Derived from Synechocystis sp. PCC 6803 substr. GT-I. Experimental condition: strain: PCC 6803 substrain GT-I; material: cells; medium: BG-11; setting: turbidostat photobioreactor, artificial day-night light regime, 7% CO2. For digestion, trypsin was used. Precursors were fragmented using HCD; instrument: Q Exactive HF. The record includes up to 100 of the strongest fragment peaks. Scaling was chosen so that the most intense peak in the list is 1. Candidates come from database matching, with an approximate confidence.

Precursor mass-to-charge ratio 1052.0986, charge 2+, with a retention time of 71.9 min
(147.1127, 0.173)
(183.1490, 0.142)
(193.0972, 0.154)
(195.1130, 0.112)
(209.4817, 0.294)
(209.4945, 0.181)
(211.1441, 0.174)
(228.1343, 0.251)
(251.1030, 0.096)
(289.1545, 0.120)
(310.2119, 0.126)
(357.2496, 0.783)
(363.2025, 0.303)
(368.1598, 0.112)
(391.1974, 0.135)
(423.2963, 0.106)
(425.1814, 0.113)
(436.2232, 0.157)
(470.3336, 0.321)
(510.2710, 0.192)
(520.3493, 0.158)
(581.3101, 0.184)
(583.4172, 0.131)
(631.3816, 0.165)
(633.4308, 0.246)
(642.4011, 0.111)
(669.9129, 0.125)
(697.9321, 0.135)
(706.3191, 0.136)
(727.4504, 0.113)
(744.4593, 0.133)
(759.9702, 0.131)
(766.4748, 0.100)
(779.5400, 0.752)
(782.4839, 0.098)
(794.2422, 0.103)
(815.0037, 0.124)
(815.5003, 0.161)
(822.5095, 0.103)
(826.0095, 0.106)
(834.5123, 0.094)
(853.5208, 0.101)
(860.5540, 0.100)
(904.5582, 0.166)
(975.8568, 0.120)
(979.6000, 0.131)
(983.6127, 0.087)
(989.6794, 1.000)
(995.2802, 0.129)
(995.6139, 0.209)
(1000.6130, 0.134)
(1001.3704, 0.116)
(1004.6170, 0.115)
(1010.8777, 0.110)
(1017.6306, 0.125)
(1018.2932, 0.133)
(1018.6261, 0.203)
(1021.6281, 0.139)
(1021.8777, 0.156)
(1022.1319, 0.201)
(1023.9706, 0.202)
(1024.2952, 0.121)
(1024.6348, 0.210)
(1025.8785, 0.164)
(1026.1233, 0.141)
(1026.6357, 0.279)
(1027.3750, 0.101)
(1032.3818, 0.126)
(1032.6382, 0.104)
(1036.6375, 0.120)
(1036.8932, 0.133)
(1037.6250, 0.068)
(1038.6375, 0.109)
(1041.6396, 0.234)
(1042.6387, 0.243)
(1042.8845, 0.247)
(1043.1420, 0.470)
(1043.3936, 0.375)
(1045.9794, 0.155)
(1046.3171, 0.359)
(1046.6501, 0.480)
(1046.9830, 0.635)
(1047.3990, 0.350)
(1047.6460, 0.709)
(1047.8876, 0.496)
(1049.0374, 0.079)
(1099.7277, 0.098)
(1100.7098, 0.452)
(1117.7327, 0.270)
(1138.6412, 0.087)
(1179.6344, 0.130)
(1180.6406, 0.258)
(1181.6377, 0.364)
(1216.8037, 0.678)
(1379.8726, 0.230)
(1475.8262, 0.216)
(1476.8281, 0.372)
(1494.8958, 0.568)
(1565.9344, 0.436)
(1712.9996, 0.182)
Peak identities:
* 147.1127 = y1
* 357.2496 = y3
* 470.3336 = y4
* 583.4172 = y5
* 779.5400 = y7
* 989.6794 = y9
* 1117.7327 = y10
* 1216.8037 = y11
* 1379.8726 = y12
* 1494.8958 = y13
* 1565.9344 = y14
* 1712.9996 = y15
* 228.1343 = b3
* 391.1974 = b4
* 1100.7098 = y10-NH3
* 706.3191 = b7-H2O
* 363.2025 = a4
* 310.2119 = internal IPV
* 368.1598 = internal GYF
* 423.2963 = internal IPVL
* 520.3493 = internal PIPVL
* 633.4308 = internal PIPVLL
Candidate sequences:
1. GLGYFAN[+0.9840]YVQPIPVLLPIK (prob. 99%)
Formula: C104H159N21O25
Theoretical neutral mass: 2102.1816 Da
Share of listed intensity explained: 34%
From protein: ATP synthase subunit a (atpB, P27178)
Protein's organism: Synechocystis sp.
Observed mass: 2102.183 Da